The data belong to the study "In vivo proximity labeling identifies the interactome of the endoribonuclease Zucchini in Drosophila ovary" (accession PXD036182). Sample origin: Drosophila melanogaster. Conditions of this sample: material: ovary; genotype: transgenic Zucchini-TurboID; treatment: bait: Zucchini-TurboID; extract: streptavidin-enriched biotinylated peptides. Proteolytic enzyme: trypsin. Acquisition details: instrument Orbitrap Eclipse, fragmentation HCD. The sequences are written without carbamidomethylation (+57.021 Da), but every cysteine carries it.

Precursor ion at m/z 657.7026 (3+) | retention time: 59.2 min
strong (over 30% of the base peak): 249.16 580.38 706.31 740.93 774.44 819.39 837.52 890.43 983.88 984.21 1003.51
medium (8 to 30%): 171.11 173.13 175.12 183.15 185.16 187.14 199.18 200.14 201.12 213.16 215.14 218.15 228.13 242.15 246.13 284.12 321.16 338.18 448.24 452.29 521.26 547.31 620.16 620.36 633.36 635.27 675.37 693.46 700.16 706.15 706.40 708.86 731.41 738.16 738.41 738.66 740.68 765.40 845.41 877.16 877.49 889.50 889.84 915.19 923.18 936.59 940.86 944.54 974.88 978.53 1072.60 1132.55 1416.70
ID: TVGVLGAGLMGAGIVQVSVDK (fairly high)
Intensity explained: 12%; Bonds covered: 7 of 20; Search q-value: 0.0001; Source protein: Trifunctional enzyme subunit alpha, mitochondrial (Mtpalpha, Q9V397); Protein's organism: Drosophila melanogaster; Order taken from the database: T1-V2, G3-M10, G11-A12, G13-I14, S18-K21
Peaks accounted for: {"173.13": "a2", "201.12": "b2", "448.24": "y4", "452.29": "b5-18", "547.31": "y5", "675.37": "y6", "774.44": "y7", "944.54": "y9", "1072.60": "y11"}
Likely co-fragmented peptide: KPIVAAISGVCLGGGLELALACHYR/4 at m/z 657.11, with y1 175.12, y2 338.18, b6 580.38, y4 635.27, b7 693.46, y5 706.31, y6 819.39, b9 837.52, y7 890.43, b10 936.59, y8 1003.51, y9 1132.55, y13 1416.70